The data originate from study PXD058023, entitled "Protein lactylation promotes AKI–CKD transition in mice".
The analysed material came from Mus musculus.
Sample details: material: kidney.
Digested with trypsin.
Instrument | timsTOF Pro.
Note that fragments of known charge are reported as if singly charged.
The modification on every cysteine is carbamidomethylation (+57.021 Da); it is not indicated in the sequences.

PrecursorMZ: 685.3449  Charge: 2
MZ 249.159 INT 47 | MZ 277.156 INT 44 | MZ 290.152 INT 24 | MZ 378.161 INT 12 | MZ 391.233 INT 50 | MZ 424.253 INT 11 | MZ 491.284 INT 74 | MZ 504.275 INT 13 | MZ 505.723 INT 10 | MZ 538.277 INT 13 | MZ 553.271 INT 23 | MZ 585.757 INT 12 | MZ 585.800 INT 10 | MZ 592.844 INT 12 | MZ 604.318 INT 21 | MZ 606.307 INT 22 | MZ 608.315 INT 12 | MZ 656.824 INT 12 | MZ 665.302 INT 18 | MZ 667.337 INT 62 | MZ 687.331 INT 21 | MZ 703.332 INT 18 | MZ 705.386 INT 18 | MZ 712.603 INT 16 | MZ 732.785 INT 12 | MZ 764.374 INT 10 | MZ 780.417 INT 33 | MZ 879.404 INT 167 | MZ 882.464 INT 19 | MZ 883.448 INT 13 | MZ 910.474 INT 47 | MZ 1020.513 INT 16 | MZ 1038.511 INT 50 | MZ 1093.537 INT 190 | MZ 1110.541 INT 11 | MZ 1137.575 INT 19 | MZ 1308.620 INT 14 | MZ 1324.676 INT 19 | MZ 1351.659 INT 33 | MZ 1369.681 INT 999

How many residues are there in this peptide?
Length: 10 residues.

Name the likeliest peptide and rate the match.
YLK(hib)DVNCPFK
Probability: 0.90

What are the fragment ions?
249.159 a2, 277.156 b2, 391.233 y3, 491.284 b3, 606.307 b4, 665.302 y5, 705.386 b5, 764.374 y6, 879.404 y7, 1093.537 y8, 1369.681 precursor

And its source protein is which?
RNA transcription, translation and transport factor protein (RTRAF, Q9CQE8), residues 63 to 72.